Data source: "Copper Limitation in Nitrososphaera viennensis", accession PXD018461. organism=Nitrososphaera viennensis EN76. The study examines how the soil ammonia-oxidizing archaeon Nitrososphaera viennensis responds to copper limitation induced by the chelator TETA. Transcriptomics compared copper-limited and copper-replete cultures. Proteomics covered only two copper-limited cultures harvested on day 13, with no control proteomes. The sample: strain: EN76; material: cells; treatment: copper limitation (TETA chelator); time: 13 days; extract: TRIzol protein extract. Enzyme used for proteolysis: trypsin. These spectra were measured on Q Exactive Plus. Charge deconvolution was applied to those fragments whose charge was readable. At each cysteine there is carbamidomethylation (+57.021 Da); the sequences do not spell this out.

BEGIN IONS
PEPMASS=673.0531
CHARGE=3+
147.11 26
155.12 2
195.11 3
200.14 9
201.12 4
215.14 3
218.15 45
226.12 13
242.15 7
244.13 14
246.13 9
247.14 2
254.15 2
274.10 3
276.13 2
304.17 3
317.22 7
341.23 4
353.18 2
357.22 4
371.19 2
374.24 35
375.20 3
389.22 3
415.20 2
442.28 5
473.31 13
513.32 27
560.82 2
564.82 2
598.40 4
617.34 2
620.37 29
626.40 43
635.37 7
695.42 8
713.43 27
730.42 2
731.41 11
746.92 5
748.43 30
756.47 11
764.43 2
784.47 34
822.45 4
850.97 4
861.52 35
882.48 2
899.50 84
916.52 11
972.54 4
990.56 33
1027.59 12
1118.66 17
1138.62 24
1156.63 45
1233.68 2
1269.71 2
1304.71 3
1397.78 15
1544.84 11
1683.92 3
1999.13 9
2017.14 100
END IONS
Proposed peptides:
1. RLATALSADKEIQFVGVAK 0.99
Formula: C90H153N25O27; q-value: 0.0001; Taxon: Nitrososphaera viennensis; Precursor neutral mass: 2016.137 Da; Order not fixed by the main ion series: R1-A3
Fragment ions: [(147.11, "y1 +K"), (218.15, "y2 +A"), (317.22, "y3 +V"), (374.24, "y4 +G"), (473.31, "y5 +V"), (620.37, "y6 +F"), (748.43, "y7 +Q"), (861.52, "y8 +I"), (990.56, "y9 +E"), (1118.66, "y10 +K"), (1233.68, "y11 +D"), (1304.71, "y12 +A"), (341.23, "b3 +RLA"), (442.28, "b4 +T"), (513.32, "b5 +A"), (626.40, "b6 +L"), (713.43, "b7 +S"), (357.22, "b7++"), (784.47, "b8 +A"), (899.50, "b9 +D"), (1027.59, "b10 +K"), (1156.63, "b11 +E"), (1269.71, "b12 +I"), (635.37, "b12++"), (1397.78, "b13 +Q"), (1544.84, "b14 +F"), (822.45, "b15++ +V"), (850.97, "b16++ +G"), (200.14, "y2-H2O"), (201.12, "y2-NH3"), (731.41, "y7-NH3"), (972.54, "y9-H2O"), (695.42, "b7-H2O"), (882.48, "b9-NH3"), (1138.62, "b11-H2O"), (598.40, "a6"), (756.47, "a8"), (2017.14, "p"), (242.15, "int IQ"), (244.13, "int DK"), (247.14, "int FV"), (274.10, "int SAD"), (276.13, "int QF"), (304.17, "int FVG"), (353.18, "int EIQ-H2O"), (371.19, "int EIQ"), (375.20, "int QFV"), (389.22, "int IQF")]